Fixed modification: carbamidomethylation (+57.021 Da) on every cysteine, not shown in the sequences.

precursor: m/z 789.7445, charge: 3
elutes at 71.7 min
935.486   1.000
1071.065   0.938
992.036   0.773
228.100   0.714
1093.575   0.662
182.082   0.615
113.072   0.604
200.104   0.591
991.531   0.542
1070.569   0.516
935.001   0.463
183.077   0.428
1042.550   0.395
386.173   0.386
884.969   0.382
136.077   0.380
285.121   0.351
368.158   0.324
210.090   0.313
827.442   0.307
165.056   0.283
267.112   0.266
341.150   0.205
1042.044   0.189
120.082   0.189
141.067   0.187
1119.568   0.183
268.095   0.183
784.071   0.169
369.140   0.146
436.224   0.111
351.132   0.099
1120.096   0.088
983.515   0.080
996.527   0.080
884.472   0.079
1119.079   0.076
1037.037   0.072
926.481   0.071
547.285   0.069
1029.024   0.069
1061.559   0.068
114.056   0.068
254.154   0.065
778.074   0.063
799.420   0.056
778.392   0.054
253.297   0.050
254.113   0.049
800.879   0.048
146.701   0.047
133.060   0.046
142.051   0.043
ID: (+26.02)-NSGTLTNGVRTFPSVRQSSGLY - fairly high
Theoretical neutral mass: 2366.1979 Da
Precursor error: +5.8 ppm
Share of listed intensity explained: 75%
Bonds covered: 11 of 21
Residues whose order the peaks leave open: G8-F12, S14-G20
What each peak is: 113.072 [a1] | 120.082 [imm F] | 136.077 [imm Y] | 141.067 [b1] | 182.082 [y1] | 200.104 [a2] | 210.090 [b2-H2O] | 228.100 [b2] | 267.112 [b3-H2O] | 268.095 [b3-NH3] | 285.121 [b3] | 368.158 [b4-H2O] | 369.140 [b4-NH3] | 386.173 [b4] | 547.285 [y10(2+)] | 784.071 [precursor-NH3(3+)] | 827.442 [y15(2+)] | 884.472 [y16(2+)] | 926.481 [y17-NH3(2+)] | 935.001 [y17(2+)] | 991.531 [y18(2+)] | 992.036 [y18(2+) iso1] | 996.527 [y9] | 1037.037 [b20(2+)] | 1042.044 [y19(2+)] | 1042.550 [y19(2+) iso1] | 1061.559 [y20-H2O(2+)] | 1070.569 [y20(2+)] | 1071.065 [y20(2+) iso1] | 1093.575 [y10]

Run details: The sample is from Oryctolagus sp. 'Rabbit_OD'. Experimental condition: material: purified SUMO-remnant antibody; treatment: cross-linked with NQTGG peptide (DSS). enzyme=chymotrypsin.